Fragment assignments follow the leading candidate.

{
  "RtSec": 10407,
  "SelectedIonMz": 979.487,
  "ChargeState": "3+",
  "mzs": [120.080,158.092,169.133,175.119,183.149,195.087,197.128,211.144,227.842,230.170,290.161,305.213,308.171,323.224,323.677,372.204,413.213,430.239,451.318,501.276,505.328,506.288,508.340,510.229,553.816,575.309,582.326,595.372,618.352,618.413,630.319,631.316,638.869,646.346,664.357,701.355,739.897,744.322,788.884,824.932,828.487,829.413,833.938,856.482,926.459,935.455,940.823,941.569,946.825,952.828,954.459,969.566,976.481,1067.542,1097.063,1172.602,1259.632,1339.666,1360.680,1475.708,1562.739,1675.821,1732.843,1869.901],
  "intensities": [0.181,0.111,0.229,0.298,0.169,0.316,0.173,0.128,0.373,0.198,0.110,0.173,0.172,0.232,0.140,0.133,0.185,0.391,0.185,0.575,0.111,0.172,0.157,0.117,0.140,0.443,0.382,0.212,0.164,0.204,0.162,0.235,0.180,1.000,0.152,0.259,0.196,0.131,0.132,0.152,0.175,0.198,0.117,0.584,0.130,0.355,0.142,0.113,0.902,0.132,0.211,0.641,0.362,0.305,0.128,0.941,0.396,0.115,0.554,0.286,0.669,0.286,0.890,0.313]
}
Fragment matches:
y(1) 175.119
y(4) 430.239
y(5) 501.276
y(6) 630.319
y(7) 701.355
y(8) 829.413
y(9) 976.481
y(11) 1172.602
y(12) 1259.632
y(13) 1360.680
y(14) 1475.708
y(15) 1562.739
y(16) 1675.821
y(17) 1732.843
y(18) 1869.901
y(18)²⁺ 935.455
y(21)²⁺ 1097.063
b(2) 506.288
b(4) 744.322
b(6) 954.459
b(7) 1067.542
b(9)²⁺ 631.316
b(12)²⁺ 788.884
y(1)-NH3 158.092
y(4)-NH3 413.213
b(3)-H3PO4 575.309
b(4)-H3PO4 646.346
b(6)-H3PO4 856.482
b(7)-H3PO4 969.566
b(8)-H3PO4²⁺ 553.816
b(9)-H3PO4²⁺ 582.326
b(10)-H3PO4²⁺ 638.869
b(12)-H3PO4²⁺ 739.897
b(14)-H3PO4²⁺ 833.938
a(6) 926.459
p-H3PO4³⁺ 946.825
internal-PV-CO 169.133
internal-PL-CO 183.149
internal-HG 195.087
internal-PV 197.128
internal-PL 211.144
internal-IHG 308.171
immonium F 120.080
cleaved tag 305.213
Leading candidate: (+304.21)-SNS(+79.97)APLIHGLSDTSPVFQAEAPSAR, probability 0.80; alternatively (+304.21)-S(+79.97)NSAPLIHGLSDTSPVFQAEAPSAR, probability 0.20
Source protein: PPP2R1A-PPP2R2A-interacting phosphatase regulator 1 (PABIR1, Q96E09) | Organism: Homo sapiens | Precursor neutral mass: 2935.439 Da

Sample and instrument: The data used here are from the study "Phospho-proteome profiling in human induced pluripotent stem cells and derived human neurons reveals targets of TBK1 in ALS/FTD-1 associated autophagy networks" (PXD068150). The origin of the sample is Homo sapiens. Experimental condition: method: TMTpro 18-plex, Orbitrap HCD MS2. The enzyme used for digestion was trypsin. Method used for fragmentation: HCD.